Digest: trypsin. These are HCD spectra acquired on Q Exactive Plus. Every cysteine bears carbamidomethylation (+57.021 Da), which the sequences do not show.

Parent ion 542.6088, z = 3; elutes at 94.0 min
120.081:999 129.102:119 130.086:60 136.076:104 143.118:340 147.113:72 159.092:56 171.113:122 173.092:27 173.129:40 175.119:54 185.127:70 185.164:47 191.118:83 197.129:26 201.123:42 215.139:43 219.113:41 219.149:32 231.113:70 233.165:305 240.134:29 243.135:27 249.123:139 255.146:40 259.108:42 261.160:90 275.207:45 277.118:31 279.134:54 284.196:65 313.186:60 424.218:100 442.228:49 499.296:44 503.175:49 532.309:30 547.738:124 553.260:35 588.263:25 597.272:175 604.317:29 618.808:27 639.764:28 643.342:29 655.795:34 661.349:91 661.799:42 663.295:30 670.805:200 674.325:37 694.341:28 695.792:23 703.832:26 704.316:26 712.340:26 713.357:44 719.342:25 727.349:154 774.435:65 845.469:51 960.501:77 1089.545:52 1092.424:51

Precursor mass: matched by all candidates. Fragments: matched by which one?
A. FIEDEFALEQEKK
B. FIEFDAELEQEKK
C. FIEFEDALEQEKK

The answer is C.

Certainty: almost certain
Matched peaks: imm. F 120.081, y1-18 129.102, y1-17 130.086, y1 147.113, a2 233.165, b2 261.160, y2 275.207, ALEQ internal 442.228, y4 532.309, y10^2+ 618.808, y5-18 643.342, y5 661.349, y11-18^2+ 674.325, y6 774.435, y7 845.469, y8 960.501, y9 1089.545